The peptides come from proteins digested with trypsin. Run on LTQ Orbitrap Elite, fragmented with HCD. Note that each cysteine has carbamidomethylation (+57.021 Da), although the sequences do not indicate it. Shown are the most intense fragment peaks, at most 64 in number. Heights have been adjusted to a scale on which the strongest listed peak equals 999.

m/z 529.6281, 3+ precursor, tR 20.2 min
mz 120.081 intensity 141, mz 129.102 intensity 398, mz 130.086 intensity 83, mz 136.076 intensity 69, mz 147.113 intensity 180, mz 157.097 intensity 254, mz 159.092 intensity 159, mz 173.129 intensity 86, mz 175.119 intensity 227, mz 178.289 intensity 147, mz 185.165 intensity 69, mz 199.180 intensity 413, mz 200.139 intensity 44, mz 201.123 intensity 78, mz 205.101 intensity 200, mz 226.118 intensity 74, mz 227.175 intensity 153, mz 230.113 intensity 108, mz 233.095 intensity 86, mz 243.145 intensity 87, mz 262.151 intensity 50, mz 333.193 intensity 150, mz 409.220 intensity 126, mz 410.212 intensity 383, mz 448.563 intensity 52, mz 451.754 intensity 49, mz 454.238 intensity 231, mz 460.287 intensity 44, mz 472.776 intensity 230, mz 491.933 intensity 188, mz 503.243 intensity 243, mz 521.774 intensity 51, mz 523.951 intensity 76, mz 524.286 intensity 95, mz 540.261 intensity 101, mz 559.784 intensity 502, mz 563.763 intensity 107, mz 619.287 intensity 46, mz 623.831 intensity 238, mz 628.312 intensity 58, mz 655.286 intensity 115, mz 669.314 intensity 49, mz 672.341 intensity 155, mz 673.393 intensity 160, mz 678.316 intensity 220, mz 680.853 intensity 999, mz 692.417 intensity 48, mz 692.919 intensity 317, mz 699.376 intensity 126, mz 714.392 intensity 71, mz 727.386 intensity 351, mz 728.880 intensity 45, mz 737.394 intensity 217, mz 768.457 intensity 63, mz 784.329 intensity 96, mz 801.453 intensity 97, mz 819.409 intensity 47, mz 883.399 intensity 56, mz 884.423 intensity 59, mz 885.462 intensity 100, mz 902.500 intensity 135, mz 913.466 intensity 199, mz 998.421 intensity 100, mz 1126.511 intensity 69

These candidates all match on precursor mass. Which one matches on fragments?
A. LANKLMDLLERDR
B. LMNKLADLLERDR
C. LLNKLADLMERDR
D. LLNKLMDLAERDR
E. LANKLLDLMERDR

(C)

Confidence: confident, 99%
Peaks accounted for: 175.119 -> y(1); 199.180 -> a(2); 227.175 -> b(2); 410.212 -> y(6)++; 454.238 -> y(11)+++; 491.933 -> y(12)+++; 503.243 -> y(8)++; 523.951 -> precursor-NH3+++; 524.286 -> precursor-NH3+++ 13C; 559.784 -> y(9)++; 623.831 -> y(10)++; 672.341 -> y(11)-NH3++; 680.853 -> y(11)++; 728.880 -> y(12)-NH3++; 737.394 -> y(12)++; 768.457 -> b(7); 819.409 -> y(6)